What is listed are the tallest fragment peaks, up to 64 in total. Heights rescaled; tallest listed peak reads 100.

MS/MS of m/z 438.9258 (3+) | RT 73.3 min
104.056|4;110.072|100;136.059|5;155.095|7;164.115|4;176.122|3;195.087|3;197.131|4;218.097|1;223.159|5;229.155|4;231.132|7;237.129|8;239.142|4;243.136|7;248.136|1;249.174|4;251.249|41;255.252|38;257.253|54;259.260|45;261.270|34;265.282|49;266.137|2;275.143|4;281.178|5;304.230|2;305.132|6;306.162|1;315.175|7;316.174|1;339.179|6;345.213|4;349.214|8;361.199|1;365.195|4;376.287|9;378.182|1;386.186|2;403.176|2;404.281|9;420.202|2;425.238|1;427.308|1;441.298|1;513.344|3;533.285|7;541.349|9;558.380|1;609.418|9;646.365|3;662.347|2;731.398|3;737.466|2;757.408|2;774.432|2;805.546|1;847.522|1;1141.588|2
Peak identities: 306.162 [y2] | 420.202 [y3] | 533.285 [y4] | 646.365 [y5] | 774.432 [y6] | 404.281 [b1] | 541.349 [b2] | 403.176 [y3-NH3] | 315.175 [y5-NH3²⁺] | 757.408 [y6-NH3] | 376.287 [a1] | 513.344 [a2] | 110.072 [imm(H)]
Call: (+304.21)-VHQILNMR (high, 99%)
Modified residues: a TMTpro tag on the N-terminus | Formula: C51[13C]7H100N16[15N]2O14S | Theoretical neutral mass: 1313.7563 Da | Mass error: -0.5 ppm | Source protein: Beta-catenin-like protein 1 (Ctnnbl1, G3GXY1) | Position in protein: 515-522 | Protein's organism: Cricetulus griseus | Residues whose order the peaks leave open: M7-R8

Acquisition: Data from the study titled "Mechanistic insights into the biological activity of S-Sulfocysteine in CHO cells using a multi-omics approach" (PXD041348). The sample was taken from Cricetulus griseus. Experimental condition: run type: fraction series; strain: CHO-K1 GS; material: cells; extract: tryptic peptides, high pH reversed-phase fraction; fraction: fraction 4. Digested with trypsin. Acquisition instrument: timsTOF Pro.